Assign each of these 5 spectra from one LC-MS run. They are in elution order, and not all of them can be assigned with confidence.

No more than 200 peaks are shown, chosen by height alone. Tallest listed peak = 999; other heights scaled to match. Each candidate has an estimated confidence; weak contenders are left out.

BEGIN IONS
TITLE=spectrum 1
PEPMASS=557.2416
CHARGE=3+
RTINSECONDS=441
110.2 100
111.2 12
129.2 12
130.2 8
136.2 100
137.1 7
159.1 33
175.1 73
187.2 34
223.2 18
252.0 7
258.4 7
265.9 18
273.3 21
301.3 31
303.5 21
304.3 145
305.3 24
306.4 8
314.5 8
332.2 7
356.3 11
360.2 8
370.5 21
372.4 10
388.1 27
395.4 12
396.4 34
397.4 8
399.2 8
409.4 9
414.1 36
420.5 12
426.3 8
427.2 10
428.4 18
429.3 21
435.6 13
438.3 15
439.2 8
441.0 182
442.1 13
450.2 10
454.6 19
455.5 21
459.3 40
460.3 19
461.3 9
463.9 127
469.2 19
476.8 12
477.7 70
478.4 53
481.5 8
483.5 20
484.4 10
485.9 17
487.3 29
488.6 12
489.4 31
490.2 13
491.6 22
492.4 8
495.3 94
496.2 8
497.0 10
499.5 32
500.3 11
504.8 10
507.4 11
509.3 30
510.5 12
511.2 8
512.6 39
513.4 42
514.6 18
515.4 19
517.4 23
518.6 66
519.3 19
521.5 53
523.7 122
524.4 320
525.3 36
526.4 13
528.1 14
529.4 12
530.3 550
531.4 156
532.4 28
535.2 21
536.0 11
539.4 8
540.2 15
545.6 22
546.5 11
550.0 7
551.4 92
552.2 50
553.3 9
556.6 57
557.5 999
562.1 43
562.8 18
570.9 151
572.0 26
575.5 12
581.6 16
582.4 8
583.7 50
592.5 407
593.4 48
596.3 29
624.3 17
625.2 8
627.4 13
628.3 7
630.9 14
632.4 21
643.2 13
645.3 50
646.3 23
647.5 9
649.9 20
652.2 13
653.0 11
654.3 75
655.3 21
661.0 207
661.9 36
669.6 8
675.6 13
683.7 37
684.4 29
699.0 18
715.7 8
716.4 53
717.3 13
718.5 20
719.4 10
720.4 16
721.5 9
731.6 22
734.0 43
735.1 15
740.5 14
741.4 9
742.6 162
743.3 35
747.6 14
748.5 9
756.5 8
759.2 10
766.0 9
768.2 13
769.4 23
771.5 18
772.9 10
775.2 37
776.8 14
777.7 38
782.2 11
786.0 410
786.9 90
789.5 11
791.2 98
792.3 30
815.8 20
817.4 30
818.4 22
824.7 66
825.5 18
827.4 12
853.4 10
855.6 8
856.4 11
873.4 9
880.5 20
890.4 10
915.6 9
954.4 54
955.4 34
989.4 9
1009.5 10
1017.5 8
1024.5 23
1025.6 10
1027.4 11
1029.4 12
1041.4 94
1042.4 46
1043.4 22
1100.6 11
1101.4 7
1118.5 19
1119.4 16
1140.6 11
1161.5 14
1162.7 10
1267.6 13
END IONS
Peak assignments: no ion series assigned
Peptide call: unassigned

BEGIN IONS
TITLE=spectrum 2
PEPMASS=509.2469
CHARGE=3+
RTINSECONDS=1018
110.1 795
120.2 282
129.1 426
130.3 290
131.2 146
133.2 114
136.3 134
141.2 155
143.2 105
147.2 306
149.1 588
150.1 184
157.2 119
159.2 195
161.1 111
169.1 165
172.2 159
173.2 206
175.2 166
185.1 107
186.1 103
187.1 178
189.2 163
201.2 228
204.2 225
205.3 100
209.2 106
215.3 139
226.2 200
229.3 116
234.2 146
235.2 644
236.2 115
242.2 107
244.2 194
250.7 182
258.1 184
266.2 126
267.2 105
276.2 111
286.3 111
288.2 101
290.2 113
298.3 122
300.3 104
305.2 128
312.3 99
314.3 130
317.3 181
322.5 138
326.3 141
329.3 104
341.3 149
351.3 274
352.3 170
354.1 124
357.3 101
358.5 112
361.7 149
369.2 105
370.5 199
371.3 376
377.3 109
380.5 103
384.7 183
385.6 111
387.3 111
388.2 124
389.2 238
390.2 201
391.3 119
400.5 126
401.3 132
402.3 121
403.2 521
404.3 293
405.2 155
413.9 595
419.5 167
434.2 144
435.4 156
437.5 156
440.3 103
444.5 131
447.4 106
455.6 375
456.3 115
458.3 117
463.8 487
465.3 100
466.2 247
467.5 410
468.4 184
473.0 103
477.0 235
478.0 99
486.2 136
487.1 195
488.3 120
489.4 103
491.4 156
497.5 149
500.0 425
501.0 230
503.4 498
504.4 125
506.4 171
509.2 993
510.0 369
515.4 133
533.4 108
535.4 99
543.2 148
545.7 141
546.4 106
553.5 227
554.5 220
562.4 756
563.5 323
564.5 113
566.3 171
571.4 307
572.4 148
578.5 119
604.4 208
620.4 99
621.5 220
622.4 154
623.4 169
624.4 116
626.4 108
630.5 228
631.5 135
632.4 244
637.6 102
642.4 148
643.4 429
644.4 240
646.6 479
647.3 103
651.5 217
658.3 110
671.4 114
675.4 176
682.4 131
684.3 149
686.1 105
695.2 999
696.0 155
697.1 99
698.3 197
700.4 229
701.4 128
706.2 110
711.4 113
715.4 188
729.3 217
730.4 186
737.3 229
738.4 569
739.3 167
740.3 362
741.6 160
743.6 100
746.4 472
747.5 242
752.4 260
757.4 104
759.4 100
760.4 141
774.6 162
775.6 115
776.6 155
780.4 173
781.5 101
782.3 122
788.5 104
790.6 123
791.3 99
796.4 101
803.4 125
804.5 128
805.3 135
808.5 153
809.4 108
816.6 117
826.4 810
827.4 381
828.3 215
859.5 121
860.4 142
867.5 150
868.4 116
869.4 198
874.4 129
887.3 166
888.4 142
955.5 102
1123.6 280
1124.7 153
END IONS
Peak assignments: 147.2 y1 +K, 234.2 y2 +S, 305.2 y3 +A, 729.3 y7, 826.4 y8 +P, 413.9 y8++, 955.5 y9 +E, 1123.6 y11 +PA, 562.4 y11++, 646.6 y13++ +PA, 695.2 y14++ +P, 235.2 b2 +HP, 403.2 b4 +PA, 571.4 b6 +PA, 700.4 b7 +E, 486.2 b10++ +PSS, 129.1 y1-H2O, 503.4 prec-H2O+++, 110.1 imm(H), 572.4 b6 13C, 701.4 b7 13C, 827.4 y8 13C, 1124.7 y11 13C
Peptide call: HPPAPAEPSSDLASK + a sodium ion in place of a proton (+21.982 Da) (site open)
Confidence: fairly confident, 90%

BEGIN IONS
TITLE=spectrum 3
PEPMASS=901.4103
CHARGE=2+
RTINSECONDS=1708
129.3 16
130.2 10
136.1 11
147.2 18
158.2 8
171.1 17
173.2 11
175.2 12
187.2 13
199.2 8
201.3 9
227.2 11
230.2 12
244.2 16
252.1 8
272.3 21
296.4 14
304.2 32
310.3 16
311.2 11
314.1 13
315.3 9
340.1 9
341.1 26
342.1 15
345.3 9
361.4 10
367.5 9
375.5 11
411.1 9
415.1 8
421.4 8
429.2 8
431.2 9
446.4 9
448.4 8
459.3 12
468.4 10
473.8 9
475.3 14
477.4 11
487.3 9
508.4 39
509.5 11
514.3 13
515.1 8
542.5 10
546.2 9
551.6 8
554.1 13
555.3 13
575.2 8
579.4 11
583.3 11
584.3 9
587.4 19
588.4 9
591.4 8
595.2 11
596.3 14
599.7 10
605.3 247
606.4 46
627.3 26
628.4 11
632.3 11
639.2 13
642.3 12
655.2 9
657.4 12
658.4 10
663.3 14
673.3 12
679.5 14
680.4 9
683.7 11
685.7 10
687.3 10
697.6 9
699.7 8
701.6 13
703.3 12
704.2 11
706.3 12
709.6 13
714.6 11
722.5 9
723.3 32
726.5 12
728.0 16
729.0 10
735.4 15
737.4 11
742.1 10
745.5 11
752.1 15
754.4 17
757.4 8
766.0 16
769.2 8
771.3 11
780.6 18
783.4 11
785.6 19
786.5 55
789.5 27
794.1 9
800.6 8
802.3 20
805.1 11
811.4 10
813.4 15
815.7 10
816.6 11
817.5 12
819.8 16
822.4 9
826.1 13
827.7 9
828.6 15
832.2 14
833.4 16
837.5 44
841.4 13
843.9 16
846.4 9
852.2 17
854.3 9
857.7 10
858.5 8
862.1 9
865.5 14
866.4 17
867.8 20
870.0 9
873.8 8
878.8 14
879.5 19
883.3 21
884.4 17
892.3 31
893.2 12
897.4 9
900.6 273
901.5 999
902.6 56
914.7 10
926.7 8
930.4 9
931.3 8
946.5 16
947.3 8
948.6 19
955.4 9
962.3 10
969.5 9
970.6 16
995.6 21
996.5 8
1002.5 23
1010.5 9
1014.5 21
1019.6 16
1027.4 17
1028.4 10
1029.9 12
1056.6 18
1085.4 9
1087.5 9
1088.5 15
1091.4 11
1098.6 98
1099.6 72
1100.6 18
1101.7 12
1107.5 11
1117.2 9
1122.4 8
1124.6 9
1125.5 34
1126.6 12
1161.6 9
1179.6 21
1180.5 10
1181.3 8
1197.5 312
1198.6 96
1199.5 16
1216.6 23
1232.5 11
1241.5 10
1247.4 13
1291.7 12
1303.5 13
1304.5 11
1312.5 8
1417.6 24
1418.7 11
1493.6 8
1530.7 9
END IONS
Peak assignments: 147.2 y1 +K, 310.3 y2 +Y, 508.4 y4 +PT, 605.3 y5 +P, 1216.6 y10, 1303.5 y11 +S, 1417.6 y12 +N, 1530.7 y13 +L, 171.1 b2 +VA, 272.3 b3 +T, 737.4 b7, 866.4 b8 +E, 1197.5 b11 +ESD, 587.4 y5-H2O, 789.5 y7-H2O, 244.2 a3, 892.3 prec-H2O++, 136.1 imm(Y), 509.5 y4 13C, 588.4 y5-H2O 13C, 606.4 y5 13C, 1198.6 b11 13C, 1304.5 y11 13C, 1418.7 y12 13C
Peptide call: VATLNSEEESDPPTYK plus a sodium ion in place of a proton (+21.982 Da), site not determined
Confidence: fairly confident, 90%

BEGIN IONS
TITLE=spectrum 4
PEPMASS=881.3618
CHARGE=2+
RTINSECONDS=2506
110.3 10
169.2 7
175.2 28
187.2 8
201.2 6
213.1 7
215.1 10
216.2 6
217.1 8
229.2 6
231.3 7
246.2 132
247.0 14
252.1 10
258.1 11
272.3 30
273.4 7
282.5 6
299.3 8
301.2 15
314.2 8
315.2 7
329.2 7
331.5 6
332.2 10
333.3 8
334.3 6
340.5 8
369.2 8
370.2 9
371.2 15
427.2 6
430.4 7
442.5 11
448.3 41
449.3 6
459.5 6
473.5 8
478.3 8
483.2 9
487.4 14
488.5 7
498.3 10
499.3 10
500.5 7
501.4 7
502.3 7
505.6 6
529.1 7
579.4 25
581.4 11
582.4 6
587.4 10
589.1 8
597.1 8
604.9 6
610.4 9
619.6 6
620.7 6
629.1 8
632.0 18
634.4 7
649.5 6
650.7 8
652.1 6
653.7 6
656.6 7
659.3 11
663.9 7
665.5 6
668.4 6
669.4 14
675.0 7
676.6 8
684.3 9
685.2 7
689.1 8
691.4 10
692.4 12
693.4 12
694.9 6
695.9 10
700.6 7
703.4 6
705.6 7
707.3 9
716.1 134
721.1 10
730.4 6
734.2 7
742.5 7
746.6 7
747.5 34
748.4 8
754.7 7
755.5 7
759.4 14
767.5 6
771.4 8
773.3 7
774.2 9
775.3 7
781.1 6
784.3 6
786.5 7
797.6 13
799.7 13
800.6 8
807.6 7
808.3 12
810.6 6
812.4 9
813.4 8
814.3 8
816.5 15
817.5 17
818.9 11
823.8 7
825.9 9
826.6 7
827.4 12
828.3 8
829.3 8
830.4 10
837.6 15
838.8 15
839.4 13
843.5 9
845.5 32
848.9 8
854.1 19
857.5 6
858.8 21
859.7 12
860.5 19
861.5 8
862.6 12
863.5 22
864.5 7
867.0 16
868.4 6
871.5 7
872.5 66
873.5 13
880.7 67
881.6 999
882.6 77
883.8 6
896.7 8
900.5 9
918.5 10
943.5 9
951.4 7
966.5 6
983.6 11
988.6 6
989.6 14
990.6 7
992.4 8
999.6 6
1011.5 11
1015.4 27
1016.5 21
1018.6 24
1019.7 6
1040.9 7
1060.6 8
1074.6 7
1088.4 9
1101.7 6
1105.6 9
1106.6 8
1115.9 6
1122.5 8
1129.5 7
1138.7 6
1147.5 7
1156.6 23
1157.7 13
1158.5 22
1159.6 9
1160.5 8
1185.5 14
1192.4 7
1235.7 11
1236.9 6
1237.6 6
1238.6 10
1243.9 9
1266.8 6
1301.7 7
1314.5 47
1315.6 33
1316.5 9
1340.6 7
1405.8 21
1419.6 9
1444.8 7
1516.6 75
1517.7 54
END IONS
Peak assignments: no ion series assigned
Peptide call: not identified

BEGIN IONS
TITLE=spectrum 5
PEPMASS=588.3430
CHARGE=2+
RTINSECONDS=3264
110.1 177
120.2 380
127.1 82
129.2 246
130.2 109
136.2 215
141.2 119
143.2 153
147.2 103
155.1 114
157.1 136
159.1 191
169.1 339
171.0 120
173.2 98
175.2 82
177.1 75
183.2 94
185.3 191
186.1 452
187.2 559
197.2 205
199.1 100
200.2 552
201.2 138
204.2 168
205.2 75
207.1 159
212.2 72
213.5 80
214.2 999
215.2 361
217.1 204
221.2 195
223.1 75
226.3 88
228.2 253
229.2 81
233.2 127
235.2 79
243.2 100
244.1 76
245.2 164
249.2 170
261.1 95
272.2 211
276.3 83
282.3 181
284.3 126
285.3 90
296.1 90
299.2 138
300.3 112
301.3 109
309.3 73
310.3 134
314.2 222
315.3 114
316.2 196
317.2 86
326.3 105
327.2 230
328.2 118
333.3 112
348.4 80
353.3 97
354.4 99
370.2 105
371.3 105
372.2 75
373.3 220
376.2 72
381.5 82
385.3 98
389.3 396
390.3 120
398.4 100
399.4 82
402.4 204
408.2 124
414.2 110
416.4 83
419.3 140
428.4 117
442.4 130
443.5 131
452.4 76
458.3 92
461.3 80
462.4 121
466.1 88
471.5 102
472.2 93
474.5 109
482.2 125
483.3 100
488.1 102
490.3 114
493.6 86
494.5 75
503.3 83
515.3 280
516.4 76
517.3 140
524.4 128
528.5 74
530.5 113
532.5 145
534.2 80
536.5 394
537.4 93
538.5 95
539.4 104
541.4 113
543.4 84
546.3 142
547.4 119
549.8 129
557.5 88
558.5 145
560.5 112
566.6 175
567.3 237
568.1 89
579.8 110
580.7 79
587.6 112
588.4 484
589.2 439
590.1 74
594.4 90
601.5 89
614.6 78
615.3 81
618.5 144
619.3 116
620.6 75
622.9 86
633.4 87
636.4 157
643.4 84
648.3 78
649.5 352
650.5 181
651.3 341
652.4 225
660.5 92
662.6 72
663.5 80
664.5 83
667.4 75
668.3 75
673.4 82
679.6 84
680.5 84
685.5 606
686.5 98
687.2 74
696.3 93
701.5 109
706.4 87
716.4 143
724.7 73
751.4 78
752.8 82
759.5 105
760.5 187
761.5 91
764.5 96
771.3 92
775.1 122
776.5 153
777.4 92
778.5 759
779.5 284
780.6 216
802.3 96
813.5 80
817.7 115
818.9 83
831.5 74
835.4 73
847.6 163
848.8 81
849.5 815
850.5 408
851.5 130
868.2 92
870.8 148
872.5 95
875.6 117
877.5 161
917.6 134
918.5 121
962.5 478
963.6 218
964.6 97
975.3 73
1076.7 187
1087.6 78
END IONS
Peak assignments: 147.2 y1 +K, 204.2 y2 +G, 389.3 y3 +K(+57.02), 536.5 y4 +F, 649.5 y5 +L, 778.5 y6 +E, 849.5 y7 +A, 962.5 y8 +L, 1076.7 y9 +N, 214.2 b2 +VN, 327.2 b3 +L, 398.4 b4 +A, 831.5 y7-H2O, 309.3 b3-H2O, 299.2 a3, 186.1 a2 or y2-H2O, 120.2 imm(F), 390.3 y3 13C, 537.4 y4 13C, 650.5 y5 13C, 779.5 y6 13C, 850.5 y7 13C, 963.6 y8 13C
Peptide call: VNLAELFK(+57.02)GK
Confidence: leaning, 75%

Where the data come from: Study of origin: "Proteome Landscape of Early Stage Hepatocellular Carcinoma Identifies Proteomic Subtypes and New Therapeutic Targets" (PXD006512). Sample organism: Homo sapiens. enzyme=trypsin. Instrument used: Orbitrap Fusion. Fragmentation used: HCD. Fragments were measured at unit resolution, so match them within 0.5 m/z.